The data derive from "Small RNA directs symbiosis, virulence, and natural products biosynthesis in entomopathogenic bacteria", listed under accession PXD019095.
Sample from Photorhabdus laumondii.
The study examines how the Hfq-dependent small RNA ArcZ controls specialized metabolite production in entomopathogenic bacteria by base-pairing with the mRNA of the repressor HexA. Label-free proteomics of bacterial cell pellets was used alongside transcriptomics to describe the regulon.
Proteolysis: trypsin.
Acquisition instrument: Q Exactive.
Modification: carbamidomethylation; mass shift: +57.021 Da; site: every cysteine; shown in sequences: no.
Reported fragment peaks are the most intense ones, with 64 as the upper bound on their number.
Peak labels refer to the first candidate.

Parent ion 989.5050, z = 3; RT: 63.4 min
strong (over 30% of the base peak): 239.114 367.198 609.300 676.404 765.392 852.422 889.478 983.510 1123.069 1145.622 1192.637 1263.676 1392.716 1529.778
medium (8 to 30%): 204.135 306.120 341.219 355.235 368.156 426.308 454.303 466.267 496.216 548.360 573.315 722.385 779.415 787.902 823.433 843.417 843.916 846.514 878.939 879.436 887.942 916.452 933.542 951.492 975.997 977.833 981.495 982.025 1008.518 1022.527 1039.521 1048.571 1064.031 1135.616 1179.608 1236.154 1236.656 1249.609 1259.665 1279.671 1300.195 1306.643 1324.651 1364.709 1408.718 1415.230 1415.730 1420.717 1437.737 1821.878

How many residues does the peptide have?
Its length is 26 residues.

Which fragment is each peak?
548.36 y4, 889.48 y7 +PDE, 1135.62 y9 +FV, 1192.64 y10 +G, 1263.68 y11 +A, 1392.72 y12 +E, 1529.78 y13 +H, 765.39 y13(2+), 1008.52 y18(2+), 1123.07 y20(2+) +TQ, 1179.61 y21(2+) +L, 1236.15 y22(2+) +L, 1364.71 y24(2+) +EQ, 1415.23 y25(2+) +T, 239.11 b2 +HT, 368.16 b3 +E, 496.22 b4 +Q, 609.30 b5 +L, 722.39 b6 +L, 823.43 b7 +T, 951.49 b8 +Q, 1022.53 b9 +A, 1324.65 b12 +SSQ, 1437.74 b13 +L, 787.90 b14(2+) +H, 852.42 b15(2+) +E, 887.94 b16(2+) +A, 916.45 b17(2+) +G, 1039.52 b19(2+) +FV, 1064.03 y19-17(2+), 1306.64 b12-18, 1420.72 b13-17, 843.42 b15-18(2+), 843.92 b15-17(2+), 878.94 b16-18(2+), 879.44 b16-17(2+), 983.51 prec-18(3+), 355.24 internal QLL, 1236.66 y22(2+) 13C, 1415.73 y25(2+) 13C

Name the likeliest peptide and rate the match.
HTEQLLTQASSQLHEAGFVPDELFIR 99%

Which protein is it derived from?
Pantothenate synthetase (panC, Q7N870), residues 221 to 246.

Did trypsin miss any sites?
The peptide contains none.

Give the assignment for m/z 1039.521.
That peak, m/z 1039.521, is b19(2+): the first 19 residues (HTEQLLTQASSQLHEAGFV), charge 2+.

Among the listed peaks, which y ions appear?
y4, y7, y9, y10, y11, y12, y13, y18, y20, y21, y22, y24 and y25.